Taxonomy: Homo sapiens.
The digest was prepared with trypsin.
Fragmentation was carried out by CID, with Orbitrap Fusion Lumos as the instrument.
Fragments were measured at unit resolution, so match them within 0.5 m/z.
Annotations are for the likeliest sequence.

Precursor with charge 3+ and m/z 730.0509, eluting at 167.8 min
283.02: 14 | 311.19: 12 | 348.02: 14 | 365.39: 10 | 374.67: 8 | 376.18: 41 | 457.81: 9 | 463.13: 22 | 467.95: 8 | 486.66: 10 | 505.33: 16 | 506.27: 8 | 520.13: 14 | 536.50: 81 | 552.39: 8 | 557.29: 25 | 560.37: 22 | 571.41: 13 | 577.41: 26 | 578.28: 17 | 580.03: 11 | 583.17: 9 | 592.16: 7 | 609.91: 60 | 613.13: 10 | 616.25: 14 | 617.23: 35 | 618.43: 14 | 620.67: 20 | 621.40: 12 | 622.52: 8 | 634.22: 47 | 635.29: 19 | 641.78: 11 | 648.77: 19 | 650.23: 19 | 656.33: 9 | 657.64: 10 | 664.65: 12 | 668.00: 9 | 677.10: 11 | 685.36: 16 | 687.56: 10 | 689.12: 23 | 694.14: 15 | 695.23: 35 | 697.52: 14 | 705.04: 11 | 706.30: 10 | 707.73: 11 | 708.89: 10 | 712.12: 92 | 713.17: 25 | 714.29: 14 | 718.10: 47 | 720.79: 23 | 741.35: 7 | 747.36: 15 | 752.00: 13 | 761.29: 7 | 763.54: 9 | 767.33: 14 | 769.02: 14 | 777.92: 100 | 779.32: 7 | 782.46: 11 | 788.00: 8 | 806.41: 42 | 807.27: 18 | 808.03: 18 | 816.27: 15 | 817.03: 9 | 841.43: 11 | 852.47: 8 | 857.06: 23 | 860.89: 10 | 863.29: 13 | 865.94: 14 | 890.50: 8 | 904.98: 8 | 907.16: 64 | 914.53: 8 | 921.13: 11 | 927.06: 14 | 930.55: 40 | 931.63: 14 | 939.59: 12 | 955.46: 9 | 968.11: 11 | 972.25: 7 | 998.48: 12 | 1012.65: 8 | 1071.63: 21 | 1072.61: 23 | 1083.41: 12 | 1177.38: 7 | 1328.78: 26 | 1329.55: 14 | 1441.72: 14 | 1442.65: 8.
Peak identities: [(376.18, "y1 +K[TMT6plex]"), (463.13, "y2 +S"), (577.41, "y3 +N"), (634.22, "y4 +G"), (747.36, "y5 +I"), (374.67, "y5++"), (788.00, "y12++"), (816.27, "y13++ +G"), (865.94, "y14++ +V"), (939.59, "y15++ +F"), (311.19, "b2 +FY"), (557.29, "b4 +FV"), (1441.72, "b12"), (777.92, "b13++ +I"), (806.41, "b14++ +G"), (907.16, "b16++ +NS"), (930.55, "y15-H2O++"), (769.02, "b13-H2O++"), (283.02, "a2"), (635.29, "y4 iso1"), (1442.65, "b12 iso1")]
Top candidate: FYFVGDEDLLEIIGNSK[TMT6plex]
Conf.: 99%
Alternative assignments: none found
PTMs: a TMT 6/10/11-plex tag on K17
Formula: C99[13C]4H155N20[15N]O31
Monoisotopic mass: 2187.1302 Da
Explained intensity: 30%
Cleavages seen: 9 of 16
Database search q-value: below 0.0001
Species: Homo sapiens
Observed mass: 2187.131 Da